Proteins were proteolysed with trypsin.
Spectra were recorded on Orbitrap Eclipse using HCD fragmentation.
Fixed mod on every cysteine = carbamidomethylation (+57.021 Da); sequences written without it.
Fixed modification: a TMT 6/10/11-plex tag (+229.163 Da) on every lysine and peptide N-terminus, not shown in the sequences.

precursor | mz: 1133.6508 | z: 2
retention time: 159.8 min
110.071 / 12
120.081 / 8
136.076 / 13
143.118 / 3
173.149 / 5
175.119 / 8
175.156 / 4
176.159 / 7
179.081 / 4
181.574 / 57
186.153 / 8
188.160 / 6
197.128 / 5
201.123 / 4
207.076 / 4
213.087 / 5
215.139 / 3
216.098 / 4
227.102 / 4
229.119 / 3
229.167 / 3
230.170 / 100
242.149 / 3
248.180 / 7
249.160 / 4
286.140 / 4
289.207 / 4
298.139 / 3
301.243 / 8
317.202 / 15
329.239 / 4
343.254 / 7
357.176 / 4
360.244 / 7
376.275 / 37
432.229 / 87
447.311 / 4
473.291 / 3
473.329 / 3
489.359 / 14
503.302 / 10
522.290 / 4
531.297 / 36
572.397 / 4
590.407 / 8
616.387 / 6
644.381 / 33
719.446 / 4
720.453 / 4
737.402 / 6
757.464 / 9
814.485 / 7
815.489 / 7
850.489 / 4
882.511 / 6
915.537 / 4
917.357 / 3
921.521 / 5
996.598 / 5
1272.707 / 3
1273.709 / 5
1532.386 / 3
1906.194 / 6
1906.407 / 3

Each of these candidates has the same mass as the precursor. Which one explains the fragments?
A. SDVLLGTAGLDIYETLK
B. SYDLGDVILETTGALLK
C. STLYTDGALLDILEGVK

Option: A; peptide: SDVLLGTAGLDIYETLK. Matching the b and y ions to the spectrum gives 12 for A, 3 for B and 2 for C.

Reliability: secure
Assigned peaks:
mz,ion
136.076,imm Y
197.128,internal-TL-H2O
201.123,internal-LD-CO
215.139,internal-TL
229.119,internal-LD
230.170,tag ion
242.149,internal-AGL
286.140,internal-GLD
289.207,a(1)
317.202,b(1)
357.176,internal-AGLD
376.275,y(1)
432.229,b(2)
489.359,y(2)
503.302,a(3)
531.297,b(3)
572.397,y(3)-H2O
590.407,y(3)
616.387,a(4)
644.381,b(4)
719.446,y(4)
757.464,b(5)
814.485,b(6)
815.489,b(6) M+1
882.511,y(5)
915.537,b(7)